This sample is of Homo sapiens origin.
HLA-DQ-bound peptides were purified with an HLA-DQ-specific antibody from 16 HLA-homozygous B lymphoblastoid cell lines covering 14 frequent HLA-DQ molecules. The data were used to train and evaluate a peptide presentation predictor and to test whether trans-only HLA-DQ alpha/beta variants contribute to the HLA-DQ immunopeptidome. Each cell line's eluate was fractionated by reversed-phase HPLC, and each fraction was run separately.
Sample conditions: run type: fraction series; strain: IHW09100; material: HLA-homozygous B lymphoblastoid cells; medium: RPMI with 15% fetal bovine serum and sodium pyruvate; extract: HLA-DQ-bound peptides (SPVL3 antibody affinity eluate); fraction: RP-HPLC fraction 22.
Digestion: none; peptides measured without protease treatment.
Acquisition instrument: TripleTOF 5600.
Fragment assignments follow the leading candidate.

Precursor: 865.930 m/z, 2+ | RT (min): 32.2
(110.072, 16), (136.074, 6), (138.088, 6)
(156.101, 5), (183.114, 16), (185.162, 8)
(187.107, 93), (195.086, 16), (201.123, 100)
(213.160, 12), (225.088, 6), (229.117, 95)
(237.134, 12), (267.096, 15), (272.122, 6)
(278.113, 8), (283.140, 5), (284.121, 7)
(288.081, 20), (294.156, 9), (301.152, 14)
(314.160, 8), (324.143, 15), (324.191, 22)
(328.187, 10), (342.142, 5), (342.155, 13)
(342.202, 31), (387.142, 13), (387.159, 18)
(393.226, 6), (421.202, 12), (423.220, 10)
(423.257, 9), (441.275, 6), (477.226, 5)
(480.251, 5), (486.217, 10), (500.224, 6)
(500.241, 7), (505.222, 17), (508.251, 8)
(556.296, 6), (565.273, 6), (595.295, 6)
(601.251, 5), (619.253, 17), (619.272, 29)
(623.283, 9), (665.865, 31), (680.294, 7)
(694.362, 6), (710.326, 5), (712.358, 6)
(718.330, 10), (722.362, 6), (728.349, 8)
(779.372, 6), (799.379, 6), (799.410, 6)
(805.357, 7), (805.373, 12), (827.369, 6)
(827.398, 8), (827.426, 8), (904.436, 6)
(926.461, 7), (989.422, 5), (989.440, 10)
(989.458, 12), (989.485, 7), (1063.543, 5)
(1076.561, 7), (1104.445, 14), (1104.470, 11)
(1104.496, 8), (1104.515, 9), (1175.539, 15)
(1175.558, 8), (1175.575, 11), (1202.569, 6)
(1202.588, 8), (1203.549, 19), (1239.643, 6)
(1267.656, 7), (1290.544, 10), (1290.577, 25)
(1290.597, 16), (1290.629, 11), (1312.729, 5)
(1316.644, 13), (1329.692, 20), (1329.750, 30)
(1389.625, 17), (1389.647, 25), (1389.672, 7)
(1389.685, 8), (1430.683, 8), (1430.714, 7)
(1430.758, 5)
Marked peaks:
- 110.072: immonium H
- 136.074: immonium Y
- 185.162: VI-CO internal
- 187.107: y2
- 195.086: HG internal
- 201.123: a2
- 213.160: VI internal
- 229.117: b2
- 237.134: VH internal
- 272.122: VDG internal
- 278.113: YN internal
- 283.140: y3-H2O
- 284.121: y3-NH3
- 288.081: DGD internal
- 294.156: VHG internal
- 301.152: y3
- 324.191: b3-H2O
- 328.187: IVD internal
- 342.155: HGF internal
- 342.202: b3
- 393.226: VVHG internal
- 423.257: b4-H2O
- 441.275: b4
- 505.222: HGFY internal
- 556.296: b5
- 595.295: b6-H2O
- 710.326: b7-H2O
- 728.349: b7
- 799.410: a8
- 805.357: y7
- 827.426: b8
- 904.436: y8
- 926.461: b9
- 1063.543: b10
- 1175.539: y11
- 1239.643: a12
- 1267.656: b12
- 1290.577: y12
- 1389.647: y13
- 1430.683: b13
Best match: EVIVDGDVVHGFYNPA 99%
Mods: none; Theoretical neutral mass: 1729.8312 Da; Share of listed intensity explained: 53%; Backbone bonds with an ion: 11 of 15; Protein: Calcium-transporting ATPase type 2C member 1 (ATP2C1, P98194); Taxon: Homo sapiens; Observed mass: 1729.845 Da